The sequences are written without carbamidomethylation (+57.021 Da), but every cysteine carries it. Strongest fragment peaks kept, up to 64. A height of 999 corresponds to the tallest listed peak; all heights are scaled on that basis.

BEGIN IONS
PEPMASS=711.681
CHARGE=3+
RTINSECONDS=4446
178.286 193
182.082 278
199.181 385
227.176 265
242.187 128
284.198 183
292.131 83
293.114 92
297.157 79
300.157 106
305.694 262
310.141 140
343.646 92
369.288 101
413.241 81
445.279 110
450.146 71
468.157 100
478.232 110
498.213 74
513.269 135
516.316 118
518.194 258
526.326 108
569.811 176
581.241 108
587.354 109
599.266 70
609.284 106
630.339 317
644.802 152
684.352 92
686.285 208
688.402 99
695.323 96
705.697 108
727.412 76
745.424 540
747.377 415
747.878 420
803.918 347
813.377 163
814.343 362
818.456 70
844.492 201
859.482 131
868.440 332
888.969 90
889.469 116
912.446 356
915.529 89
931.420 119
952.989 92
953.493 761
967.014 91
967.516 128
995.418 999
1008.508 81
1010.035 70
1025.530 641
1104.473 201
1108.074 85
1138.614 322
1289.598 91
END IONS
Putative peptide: IVDAQGNDVLIPGTDM(ox)PAQY
Est. probability: 60%
Close rivals: IVDAQGNDVLIP(ox)GTDMPAQY (30%)
Same sequence; the site is what is uncertain.
Species: Escherichia coli | Measured neutral mass: 2132.021 Da
Peak assignments, assuming the first: {"y9": 995.418, "b10": 1025.530, "b9": 912.446, "b11": 1138.614, "y1": 182.082, "PGTDM(ox) internal": 518.194, "b8": 813.377, "y2": 310.141, "y9-CH4SO": 931.420, "y4": 478.232, "y2-NH3": 293.114, "y2-H2O": 292.131, "b10-NH3": 1008.508, "PAQ internal": 297.157}

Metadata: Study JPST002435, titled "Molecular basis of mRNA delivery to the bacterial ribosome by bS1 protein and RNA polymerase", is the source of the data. Material from Escherichia coli was analysed. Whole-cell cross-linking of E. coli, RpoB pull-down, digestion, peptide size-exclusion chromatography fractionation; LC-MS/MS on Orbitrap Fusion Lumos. The sample: fraction: peptide SEC fraction 8. Peptides were generated by digestion with trypsin. Spectra from Orbitrap Fusion Lumos, fragmentation method HCD.